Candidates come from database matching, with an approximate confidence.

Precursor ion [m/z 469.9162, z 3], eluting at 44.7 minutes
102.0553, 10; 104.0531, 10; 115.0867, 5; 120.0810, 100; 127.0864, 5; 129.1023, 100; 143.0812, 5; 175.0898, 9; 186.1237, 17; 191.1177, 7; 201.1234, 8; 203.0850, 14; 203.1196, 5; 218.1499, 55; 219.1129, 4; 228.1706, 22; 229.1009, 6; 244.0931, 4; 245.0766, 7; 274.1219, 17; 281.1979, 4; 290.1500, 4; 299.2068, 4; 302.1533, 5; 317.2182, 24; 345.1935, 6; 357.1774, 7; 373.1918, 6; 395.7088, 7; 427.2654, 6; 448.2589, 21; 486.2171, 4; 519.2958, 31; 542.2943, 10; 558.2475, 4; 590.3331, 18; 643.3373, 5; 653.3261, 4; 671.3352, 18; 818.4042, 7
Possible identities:
1. GKIGADEFAAMVKA, probability 99%
Formula: C62H102N16O19S; Precursor mass error: +2.8 ppm; Matched intensity: 77%; Protein match: Parvalbumin (D2KQG1); Residues: 96-109; Order not shown by the fragments: G1-K2, G4-A5, K13-A14
Assignments: 102.06 Imm-E | 104.05 Imm-M | 115.09 int AA-CO | 120.08 Imm-F | 143.08 int AA | 175.09 int AM-CO | 186.12 b2+ | 191.12 int FA-CO | 201.12 y2-NH3+ | 203.09 int AM | 218.15 y2+ | 219.11 int FA | 228.17 int VK | 244.09 int GAD | 245.08 int DE | 274.12 int AAM | 281.20 b3-H2O+ | 290.15 int FAA | 299.21 b3+ | 302.15 int AMV | 317.22 y3+ | 357.18 int IGAD | 373.19 int AAMV | 427.27 b5+ | 448.26 y4+ | 519.30 y5+ | 542.29 b6+ | 590.33 y6+ | 643.34 a7+ | 653.33 b7-H2O+ | 671.34 b7+ | 818.40 b8+

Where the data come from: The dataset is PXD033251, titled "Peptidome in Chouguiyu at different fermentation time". Source organism: Siniperca chuatsi. Experimental condition: material: fermented fish (Chouguiyu); treatment: spontaneous fermentation; time: 8 days fermentation; extract: peptide extract (0.01 M HCl, ethanol deproteinised). Peptides analyzed as is, no protease digest. Fragmentation: HCD; instrument: Q Exactive HF.